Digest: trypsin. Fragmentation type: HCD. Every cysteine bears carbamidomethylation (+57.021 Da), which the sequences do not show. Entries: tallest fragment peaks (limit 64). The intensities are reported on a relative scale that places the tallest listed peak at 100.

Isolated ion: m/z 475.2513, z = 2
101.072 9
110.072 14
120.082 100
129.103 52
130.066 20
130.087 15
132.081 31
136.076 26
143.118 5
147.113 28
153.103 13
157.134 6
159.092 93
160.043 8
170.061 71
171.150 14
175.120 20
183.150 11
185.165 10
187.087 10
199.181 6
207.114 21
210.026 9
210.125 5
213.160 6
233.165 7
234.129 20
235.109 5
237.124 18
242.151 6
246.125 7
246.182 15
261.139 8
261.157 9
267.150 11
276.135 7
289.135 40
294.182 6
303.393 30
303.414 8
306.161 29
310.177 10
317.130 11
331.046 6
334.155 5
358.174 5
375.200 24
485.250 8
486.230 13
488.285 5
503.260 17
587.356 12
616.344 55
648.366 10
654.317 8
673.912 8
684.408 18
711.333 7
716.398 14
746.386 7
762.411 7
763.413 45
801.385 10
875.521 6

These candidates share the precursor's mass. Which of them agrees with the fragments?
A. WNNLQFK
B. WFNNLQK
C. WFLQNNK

C. Totals of matched b and y ions: 3 for A, 4 for B and 7 for C.

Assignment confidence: 99%
Marked peaks: 120.082 is Imm-F, 159.092 is Imm-W, 616.344 is y5, 129.103 is y1-18, 763.413 is y6, 306.161 is a2, 147.113 is y1, 375.200 is y3, 503.260 is y4, 130.087 is y1-17, 486.230 is y4-17, 101.072 is Imm-Q, 261.157 is y2, 485.250 is y4-18, 746.386 is y6-17, 358.174 is y3-17, 334.155 is b2